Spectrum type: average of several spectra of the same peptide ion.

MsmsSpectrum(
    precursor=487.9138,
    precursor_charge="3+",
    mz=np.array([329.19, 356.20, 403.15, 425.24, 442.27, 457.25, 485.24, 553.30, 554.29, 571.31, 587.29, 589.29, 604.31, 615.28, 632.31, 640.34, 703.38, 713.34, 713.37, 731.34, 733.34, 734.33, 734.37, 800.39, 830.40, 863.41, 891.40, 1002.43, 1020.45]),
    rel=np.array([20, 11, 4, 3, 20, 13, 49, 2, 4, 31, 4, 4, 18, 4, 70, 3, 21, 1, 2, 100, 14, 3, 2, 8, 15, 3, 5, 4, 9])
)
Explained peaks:
329.19	y3
442.27	y4
571.31	y5
731.34	y6
830.40	y7
356.20	b3
485.24	b4
632.31	b5
891.40	b7
1020.45	b8
553.30	y5-H2O
554.29	y5-NH3
713.34	y6-H2O
615.28	b5-NH3
713.37	b6-H2O
1002.43	b8-H2O
457.25	a4
604.31	a5
863.41	a7
403.15	int(C[+57.0215]EL)
ID: RAQEFVC[+57.0215]ELGPR
Probability correct: 99%
Modifications: carbamidomethylation on C7
Formula: C62H100N20O19S
Monoisotopic mass: 1460.7194 Da
Share of listed intensity explained: 86%
Backbone bonds with an ion: 7 of 11
Residues the ladder does not order: R1-Q3, G10-R12

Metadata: This one is from Zea mays. Precursors were fragmented using CID.